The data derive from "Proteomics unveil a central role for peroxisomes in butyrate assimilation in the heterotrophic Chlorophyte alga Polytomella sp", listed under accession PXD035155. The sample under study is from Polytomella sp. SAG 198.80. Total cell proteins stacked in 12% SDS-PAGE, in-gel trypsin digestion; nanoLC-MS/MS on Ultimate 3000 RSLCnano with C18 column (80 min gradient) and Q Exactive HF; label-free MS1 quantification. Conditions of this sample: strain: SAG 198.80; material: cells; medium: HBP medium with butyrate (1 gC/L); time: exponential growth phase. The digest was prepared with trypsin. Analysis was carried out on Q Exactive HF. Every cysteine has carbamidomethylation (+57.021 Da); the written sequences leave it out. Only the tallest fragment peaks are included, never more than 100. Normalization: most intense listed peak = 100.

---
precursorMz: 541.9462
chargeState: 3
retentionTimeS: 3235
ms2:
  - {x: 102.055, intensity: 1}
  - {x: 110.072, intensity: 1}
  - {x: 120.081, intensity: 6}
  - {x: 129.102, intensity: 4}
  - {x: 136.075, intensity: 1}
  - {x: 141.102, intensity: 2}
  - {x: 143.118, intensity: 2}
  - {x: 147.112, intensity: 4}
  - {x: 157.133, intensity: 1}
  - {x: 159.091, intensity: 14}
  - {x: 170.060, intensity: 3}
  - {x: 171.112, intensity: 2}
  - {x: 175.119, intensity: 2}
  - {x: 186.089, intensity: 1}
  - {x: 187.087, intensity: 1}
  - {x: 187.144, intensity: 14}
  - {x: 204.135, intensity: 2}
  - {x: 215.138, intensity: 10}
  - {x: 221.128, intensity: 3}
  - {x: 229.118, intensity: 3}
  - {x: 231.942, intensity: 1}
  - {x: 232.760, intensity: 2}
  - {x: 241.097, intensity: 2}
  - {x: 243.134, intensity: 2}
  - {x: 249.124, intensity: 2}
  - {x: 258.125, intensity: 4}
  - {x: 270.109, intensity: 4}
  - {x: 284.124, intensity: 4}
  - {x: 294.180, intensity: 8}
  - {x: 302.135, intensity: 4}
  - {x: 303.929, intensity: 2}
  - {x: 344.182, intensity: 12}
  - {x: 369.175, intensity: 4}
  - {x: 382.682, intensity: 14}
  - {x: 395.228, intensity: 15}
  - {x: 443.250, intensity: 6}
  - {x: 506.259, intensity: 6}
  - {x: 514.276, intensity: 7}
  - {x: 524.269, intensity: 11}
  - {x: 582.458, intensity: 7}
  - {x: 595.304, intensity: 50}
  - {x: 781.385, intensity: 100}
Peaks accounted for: 102.055 imm E, 120.081 imm F, 129.102 y1-18, 143.118 internal VA-28, 147.112 y1, 159.091 imm W, 171.112 internal VA, 187.144 a2, 215.138 b2, 221.128 internal TF-28, 229.118 internal EV, 243.134 internal LE, 249.124 internal TF, 258.125 internal WA, 284.124 internal AET-18, 294.180 y2, 302.135 internal AET, 344.182 b3, 382.682 y6-17^2, 395.228 y3, 443.250 b4, 506.259 y4-18, 524.269 y4, 595.304 y5, 781.385 y6
Candidate: TLEVAESIWAETFK (confidence 99%)
Modified residues: none | Neutral mass: 1622.817 Da